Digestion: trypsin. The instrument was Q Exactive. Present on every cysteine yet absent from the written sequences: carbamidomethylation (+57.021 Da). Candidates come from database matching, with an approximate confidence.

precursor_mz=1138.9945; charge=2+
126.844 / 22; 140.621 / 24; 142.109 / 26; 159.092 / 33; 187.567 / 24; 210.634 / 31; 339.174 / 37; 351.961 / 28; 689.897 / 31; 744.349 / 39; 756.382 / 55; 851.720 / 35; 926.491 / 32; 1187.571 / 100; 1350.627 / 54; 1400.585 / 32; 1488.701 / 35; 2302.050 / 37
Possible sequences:
  SSWQEGDHYTCAVMHEALR [90%]
Mods: only the fixed ones
Calculated monoisotopic mass: 2275.9739 Da
Precursor mass error: +0.2 ppm
Intensity explained: 46%
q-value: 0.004
Measured neutral mass: 2275.974 Da
Labelled peaks: 159.092 -> Imm-W | 744.349 -> y12^2 | 756.382 -> y6 | 926.491 -> y8 | 1187.571 -> y10 | 1350.627 -> y11